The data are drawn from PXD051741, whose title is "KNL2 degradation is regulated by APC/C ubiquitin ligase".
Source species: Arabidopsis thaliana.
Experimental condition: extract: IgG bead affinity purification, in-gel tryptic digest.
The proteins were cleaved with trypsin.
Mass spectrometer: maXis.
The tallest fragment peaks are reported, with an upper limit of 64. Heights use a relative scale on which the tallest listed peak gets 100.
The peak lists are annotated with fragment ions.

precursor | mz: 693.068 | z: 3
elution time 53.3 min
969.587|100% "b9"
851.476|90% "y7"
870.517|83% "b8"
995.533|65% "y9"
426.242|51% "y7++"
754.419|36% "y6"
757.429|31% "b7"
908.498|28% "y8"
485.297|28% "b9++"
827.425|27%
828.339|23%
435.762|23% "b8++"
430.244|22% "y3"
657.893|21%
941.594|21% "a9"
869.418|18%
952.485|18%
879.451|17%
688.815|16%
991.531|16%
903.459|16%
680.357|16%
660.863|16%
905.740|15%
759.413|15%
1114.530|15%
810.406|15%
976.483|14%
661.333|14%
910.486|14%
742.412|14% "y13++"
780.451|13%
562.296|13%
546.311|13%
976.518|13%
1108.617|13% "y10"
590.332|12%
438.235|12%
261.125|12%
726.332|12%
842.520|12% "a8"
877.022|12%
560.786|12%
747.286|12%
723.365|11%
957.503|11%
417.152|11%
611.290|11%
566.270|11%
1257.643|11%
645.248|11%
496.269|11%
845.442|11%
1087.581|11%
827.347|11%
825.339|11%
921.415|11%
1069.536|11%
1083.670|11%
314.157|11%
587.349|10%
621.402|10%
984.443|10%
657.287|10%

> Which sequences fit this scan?
  LLRPGGYLVISGPPVQWPK, 99%

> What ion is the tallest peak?
The ion at m/z 969.587 is b9, corresponding to the first 9 residues (LLRPGGYLV), charge 1+.

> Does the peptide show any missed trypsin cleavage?
No, none.

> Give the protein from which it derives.
Probable pectin methyltransferase QUA3 (QUA3, Q93W95), residues 293 to 311 (other genes whose proteins hold it: 1).